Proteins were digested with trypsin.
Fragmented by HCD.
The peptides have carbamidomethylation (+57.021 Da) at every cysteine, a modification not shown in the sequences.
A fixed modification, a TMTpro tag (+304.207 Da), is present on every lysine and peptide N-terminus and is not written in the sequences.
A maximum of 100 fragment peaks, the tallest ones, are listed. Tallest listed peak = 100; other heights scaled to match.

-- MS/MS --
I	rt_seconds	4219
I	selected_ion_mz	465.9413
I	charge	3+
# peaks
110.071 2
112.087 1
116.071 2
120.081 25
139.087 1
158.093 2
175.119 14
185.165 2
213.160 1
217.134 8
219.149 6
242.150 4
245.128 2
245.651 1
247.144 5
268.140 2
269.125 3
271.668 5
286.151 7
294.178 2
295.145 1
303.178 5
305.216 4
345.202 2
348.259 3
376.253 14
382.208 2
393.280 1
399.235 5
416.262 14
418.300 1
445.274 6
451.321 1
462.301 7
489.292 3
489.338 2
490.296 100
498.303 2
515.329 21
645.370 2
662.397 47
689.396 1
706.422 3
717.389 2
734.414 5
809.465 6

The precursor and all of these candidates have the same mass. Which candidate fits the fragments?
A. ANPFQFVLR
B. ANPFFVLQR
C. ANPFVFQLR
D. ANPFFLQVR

Selected: B, ANPFFVLQR.

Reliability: very high
Fragment annotation:
immonium R-NH3 112.087
immonium F 120.081
y1-NH3 158.093
y1 175.119
int(VL-CO) 185.165
int(VL) 213.160
int(PF-CO) 217.134
int(FV-CO) 219.149
int(LQ) 242.150
int(PF) 245.128
int(FV) 247.144
y2-NH3 286.151
int(FF) 295.145
y2 303.178
tag ion 305.216
a1 348.259
b1 376.253
y3-NH3 399.235
y3 416.262
a2 462.301
b2 490.296
y4-NH3 498.303
y4 515.329
y5-NH3 645.370
y5 662.397
a4 706.422
b4-NH3 717.389
b4 734.414
y6 809.465